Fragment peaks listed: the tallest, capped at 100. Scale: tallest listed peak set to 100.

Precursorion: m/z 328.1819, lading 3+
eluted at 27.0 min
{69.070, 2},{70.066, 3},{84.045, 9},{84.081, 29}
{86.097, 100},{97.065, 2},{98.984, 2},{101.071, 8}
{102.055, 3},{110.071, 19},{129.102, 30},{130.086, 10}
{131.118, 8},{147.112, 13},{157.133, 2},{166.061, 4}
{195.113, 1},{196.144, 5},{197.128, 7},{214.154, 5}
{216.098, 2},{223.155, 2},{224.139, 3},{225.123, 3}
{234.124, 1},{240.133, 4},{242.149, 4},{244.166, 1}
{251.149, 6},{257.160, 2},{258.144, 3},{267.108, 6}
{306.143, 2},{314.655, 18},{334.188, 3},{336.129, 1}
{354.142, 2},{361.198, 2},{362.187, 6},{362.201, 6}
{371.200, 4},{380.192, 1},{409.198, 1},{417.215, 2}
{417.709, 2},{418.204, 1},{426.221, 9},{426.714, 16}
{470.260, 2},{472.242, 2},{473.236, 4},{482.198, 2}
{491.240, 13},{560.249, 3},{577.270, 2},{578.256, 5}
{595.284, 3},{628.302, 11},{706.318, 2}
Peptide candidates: {"LQLHESQK": "very high"}
Precursor mass error: -0.5 ppm
Matched intensity: 82%
Backbone bonds with an ion: 5 of 7
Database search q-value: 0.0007
Protein match: Src substrate cortactin (Cttn, Q60598)
Position in protein: 256-263
Order not fixed by the main ion series: L1-Q2, S6-Q7
Peaks accounted for:
- 84.045: Imm-E-H2O
- 84.081: Imm-K-NH3
- 86.097: Imm-L/I
- 101.071: Imm-Q
- 102.055: Imm-E
- 110.071: Imm-H
- 129.102: y(1)-H2O
- 130.086: y(1)-NH3
- 147.112: y(1)
- 214.154: a(2)
- 216.098: SQ internal
- 223.155: LH-CO internal
- 224.139: b(2)-H2O
- 225.123: b(2)-NH3
- 242.149: b(2)
- 251.149: LH internal
- 257.160: y(2)-H2O
- 258.144: y(2)-NH3
- 267.108: HE internal
- 306.143: y(5)-NH3^2
- 314.655: y(5)^2
- 336.129: HES-H2O internal
- 354.142: HES internal
- 362.201: y(3)
- 371.200: y(6)^2
- 380.192: LHE internal
- 426.221: y(7)-H2O^2
- 426.714: y(7)-NH3^2
- 473.236: y(4)-H2O
- 482.198: HESQ internal
- 491.240: y(4)
- 628.302: y(5)

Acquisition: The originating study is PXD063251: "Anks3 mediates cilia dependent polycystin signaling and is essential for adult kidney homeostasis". Sample source (organism): Mus musculus. Conditions of this sample: strain: Pkd1 flox/flox; Pax8rtTA; TetOCre; material: primary kidney cell culture; extract: anti-Anks3 immunoprecipitate, 75 kDa gel band. The digest was prepared with trypsin. The peptides were measured on Q Exactive Plus.